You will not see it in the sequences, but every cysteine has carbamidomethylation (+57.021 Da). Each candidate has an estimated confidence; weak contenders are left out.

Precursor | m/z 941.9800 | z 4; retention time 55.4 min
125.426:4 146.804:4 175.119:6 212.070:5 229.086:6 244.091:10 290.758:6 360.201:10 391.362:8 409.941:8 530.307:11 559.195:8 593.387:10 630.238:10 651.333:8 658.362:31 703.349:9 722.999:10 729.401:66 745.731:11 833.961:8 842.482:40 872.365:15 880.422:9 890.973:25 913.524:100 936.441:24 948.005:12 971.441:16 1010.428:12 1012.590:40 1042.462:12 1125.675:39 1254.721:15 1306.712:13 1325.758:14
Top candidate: (+43.01)-LHQFCAQHGRPPRPRNEEDAAELVALAQAVNAR
Reliability: 0.90
Competing matches: -
Modified residues: carbamylation on the N-terminus | Monoisotopic mass: 3763.8826 Da | Explained intensity: 60% | Backbone bonds with an ion: 11 of 32 | Protein match: Ubiquitin-like modifier-activating enzyme 1 (UBA1, P22314) | Organism: Homo sapiens
Matched peaks:
175.12: y1
244.09: internal NE
360.20: y3
530.31: y5
658.36: y6
729.40: y7
842.48: y8
913.52: y9
1012.59: y10
1125.68: y11
1254.72: y12
1325.76: y13

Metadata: Sample species: Homo sapiens. The peptide ions were fragmented by HCD.